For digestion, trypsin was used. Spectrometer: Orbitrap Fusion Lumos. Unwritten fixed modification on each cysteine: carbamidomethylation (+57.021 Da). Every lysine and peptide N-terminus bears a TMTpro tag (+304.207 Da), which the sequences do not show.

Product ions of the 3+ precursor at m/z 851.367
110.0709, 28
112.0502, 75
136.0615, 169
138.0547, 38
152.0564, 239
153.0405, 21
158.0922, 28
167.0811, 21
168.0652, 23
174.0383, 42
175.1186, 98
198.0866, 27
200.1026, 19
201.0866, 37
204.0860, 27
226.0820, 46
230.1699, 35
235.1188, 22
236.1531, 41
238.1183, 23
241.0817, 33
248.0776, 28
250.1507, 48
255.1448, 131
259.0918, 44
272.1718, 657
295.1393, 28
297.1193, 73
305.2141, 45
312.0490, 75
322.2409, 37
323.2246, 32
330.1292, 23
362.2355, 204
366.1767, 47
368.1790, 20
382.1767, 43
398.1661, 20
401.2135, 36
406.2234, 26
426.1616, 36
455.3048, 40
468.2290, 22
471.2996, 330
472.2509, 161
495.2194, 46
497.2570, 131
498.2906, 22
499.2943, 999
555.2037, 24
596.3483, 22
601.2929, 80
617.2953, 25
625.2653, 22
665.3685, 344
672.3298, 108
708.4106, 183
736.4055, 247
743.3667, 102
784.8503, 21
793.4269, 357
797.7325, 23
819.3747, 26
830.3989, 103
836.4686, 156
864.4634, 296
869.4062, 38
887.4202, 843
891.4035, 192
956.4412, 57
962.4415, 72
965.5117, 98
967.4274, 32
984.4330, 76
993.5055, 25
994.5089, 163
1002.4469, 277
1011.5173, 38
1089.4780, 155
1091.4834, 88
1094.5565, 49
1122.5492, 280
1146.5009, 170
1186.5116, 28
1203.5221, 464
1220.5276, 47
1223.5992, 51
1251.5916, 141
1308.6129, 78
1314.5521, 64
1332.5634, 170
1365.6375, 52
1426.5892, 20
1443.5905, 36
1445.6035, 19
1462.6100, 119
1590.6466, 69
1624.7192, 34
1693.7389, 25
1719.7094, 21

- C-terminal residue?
  Arginine (R).

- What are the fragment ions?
  175.12 -> y1; 272.17 -> y2; 401.21 -> y3; 472.25 -> y4; 601.29 -> y5; 672.33 -> y6; 743.37 -> y7; 830.40 -> y8; 887.42 -> y9; 1002.45 -> y10; 1089.48 -> y11; 1146.50 -> y12; 1203.52 -> y13; 1332.56 -> y14; 1590.65 -> y16; 362.24 -> b1; 499.29 -> b2; 250.15 -> b2²⁺; 596.35 -> b3; 382.18 -> b4²⁺; 891.40 -> b6; 962.44 -> b7; 1091.48 -> b8; 1220.53 -> b9; 158.09 -> y1-NH3; 255.14 -> y2-NH3; 869.41 -> y9-H2O; 984.43 -> y10-H2O; 1314.55 -> y14-H2O; 1443.59 -> y15-H2O; 665.37 -> b4-H3PO4; 736.41 -> b5-H3PO4; 793.43 -> b6-H3PO4; 864.46 -> b7-H3PO4; 993.51 -> b8-H3PO4; 497.26 -> b8-H3PO4²⁺; 1122.55 -> b9-H3PO4; 1251.59 -> b10-H3PO4; 1308.61 -> b11-H3PO4; 1365.64 -> b12-H3PO4; 1445.60 -> b12-H2O; 1624.72 -> b15-H3PO4; 471.30 -> a2; 200.10 -> int AGA; 201.09 -> int AE; 235.12 -> int HP; 241.08 -> int EE-H2O; 259.09 -> int EE; 330.13 -> int AEE; 110.07 -> H immonium; 305.21 -> intact tag

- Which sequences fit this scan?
  GHPS[Phospho]AGAEEEGGSDGSAAEAEPR
Estimated confidence: confident, 99%